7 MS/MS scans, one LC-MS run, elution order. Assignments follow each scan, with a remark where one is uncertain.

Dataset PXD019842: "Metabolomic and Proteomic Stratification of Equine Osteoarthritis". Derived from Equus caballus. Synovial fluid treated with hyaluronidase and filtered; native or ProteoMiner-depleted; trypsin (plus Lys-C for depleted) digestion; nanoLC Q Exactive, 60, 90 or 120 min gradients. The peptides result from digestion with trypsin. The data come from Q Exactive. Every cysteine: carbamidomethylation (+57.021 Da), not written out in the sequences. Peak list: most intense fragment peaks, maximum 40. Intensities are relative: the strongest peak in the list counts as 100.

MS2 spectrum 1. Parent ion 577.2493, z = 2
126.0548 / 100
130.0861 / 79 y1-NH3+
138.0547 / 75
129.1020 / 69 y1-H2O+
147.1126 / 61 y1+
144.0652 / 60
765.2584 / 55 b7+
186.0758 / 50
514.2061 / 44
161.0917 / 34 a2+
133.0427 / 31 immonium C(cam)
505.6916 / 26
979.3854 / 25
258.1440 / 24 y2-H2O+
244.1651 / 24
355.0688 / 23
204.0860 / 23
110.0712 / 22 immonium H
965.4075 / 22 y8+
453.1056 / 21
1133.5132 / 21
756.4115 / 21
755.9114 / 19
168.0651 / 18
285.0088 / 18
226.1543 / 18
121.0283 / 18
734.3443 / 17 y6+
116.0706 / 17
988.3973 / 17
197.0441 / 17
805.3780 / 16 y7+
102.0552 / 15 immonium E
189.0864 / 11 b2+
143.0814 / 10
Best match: TSCAHADLEK with a sodium ion in place of a proton (+21.982 Da); the site is not settled
Certainty: 90%
Organism: Equus caballus

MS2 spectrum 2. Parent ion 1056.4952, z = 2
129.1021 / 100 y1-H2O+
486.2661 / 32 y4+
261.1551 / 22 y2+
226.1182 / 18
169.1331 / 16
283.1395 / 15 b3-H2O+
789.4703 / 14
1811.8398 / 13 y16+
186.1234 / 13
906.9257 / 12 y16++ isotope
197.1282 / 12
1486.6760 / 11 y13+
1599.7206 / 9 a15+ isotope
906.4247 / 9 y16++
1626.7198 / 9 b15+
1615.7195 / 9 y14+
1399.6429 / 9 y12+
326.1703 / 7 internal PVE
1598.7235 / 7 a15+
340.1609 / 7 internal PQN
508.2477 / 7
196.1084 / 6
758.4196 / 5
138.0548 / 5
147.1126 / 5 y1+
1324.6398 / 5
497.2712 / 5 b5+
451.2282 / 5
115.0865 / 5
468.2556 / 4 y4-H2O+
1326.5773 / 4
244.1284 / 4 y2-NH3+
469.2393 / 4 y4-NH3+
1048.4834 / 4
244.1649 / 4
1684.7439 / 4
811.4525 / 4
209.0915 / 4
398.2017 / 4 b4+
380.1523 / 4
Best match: DGKPVESGFTTEEVQPQNK and a sodium ion in place of a proton (+21.982 Da), position not fixed by the fragments
Certainty: 40%

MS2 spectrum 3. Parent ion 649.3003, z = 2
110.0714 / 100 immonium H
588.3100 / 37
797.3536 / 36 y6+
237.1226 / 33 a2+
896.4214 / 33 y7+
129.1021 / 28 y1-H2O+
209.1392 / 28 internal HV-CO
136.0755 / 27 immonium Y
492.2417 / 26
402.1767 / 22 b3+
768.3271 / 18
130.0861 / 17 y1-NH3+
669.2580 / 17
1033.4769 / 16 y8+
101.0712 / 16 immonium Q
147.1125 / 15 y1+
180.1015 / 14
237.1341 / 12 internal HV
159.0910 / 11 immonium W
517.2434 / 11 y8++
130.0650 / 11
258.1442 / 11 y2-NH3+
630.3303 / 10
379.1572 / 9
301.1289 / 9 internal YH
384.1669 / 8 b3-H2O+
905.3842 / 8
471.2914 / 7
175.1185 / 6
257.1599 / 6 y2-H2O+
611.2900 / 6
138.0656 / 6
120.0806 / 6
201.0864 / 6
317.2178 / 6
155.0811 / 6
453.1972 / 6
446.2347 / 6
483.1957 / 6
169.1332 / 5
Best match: TYHVGEQWQK plus a sodium ion in place of a proton (+21.982 Da), site not determined
Certainty: 40%

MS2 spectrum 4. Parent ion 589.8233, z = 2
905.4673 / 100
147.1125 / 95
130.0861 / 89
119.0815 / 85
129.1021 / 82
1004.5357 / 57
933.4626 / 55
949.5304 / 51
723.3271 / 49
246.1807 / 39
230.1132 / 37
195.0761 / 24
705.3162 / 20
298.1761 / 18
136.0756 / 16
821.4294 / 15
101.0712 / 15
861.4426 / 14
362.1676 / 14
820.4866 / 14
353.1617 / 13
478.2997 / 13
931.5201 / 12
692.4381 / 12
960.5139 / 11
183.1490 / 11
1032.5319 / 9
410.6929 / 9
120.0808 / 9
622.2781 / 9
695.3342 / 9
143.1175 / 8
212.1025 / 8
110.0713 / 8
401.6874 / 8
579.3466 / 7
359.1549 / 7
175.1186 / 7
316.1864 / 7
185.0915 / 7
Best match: unknown

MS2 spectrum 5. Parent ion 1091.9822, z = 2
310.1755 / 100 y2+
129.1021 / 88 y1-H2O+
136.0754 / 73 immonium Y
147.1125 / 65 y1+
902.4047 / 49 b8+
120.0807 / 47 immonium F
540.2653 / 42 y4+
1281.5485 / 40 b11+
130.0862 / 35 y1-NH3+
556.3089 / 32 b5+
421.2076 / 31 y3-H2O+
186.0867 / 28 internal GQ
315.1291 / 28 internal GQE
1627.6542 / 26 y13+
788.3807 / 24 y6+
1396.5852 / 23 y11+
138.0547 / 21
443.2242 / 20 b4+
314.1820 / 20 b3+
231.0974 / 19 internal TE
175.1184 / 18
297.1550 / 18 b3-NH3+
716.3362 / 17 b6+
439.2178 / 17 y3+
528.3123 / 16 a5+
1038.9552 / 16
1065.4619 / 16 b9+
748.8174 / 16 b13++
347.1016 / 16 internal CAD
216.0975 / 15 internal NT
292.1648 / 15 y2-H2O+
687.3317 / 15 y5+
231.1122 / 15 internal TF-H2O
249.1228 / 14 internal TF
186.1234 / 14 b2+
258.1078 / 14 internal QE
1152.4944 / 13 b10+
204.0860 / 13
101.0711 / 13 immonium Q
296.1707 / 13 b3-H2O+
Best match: KGQELCADYSENTFTEYK
Certainty: 98%
Calculated monoisotopic mass: 2181.9525 Da
Explained intensity: 94%
Peptide ends: one end was not made by the enzyme

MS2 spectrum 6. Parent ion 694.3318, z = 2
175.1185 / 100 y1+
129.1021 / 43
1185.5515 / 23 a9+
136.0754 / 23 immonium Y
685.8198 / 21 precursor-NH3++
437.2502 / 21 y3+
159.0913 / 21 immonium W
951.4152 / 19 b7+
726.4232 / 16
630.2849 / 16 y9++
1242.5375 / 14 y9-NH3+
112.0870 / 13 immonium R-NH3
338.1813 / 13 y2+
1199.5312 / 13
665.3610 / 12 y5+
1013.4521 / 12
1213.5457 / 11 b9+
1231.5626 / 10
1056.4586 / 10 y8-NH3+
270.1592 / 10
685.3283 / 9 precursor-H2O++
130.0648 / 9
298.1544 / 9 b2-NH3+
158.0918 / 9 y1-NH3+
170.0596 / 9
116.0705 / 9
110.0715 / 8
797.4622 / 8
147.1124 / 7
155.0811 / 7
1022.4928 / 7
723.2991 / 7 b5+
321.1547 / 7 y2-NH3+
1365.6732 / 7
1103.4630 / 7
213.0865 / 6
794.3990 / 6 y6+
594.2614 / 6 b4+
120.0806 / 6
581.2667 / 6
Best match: KWQEEVEVYR and a sodium ion in place of a proton (+21.982 Da), position not fixed by the fragments
Certainty: 90%
Organism: Equus caballus

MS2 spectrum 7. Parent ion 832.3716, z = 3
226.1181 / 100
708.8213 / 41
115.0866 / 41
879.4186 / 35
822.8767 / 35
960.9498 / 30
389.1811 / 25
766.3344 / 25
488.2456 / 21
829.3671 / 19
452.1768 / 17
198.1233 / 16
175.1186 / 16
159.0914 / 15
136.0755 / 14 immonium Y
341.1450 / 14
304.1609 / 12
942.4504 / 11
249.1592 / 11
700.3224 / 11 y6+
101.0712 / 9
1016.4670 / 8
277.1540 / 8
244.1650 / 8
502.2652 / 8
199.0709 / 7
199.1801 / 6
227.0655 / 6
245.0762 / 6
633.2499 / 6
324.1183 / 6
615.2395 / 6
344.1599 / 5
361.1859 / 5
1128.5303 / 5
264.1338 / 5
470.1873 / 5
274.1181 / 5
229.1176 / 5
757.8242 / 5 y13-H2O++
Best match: HSVM(+15.99)MTFLSN(+0.98)MLRDDGGFEYK
Certainty: 35%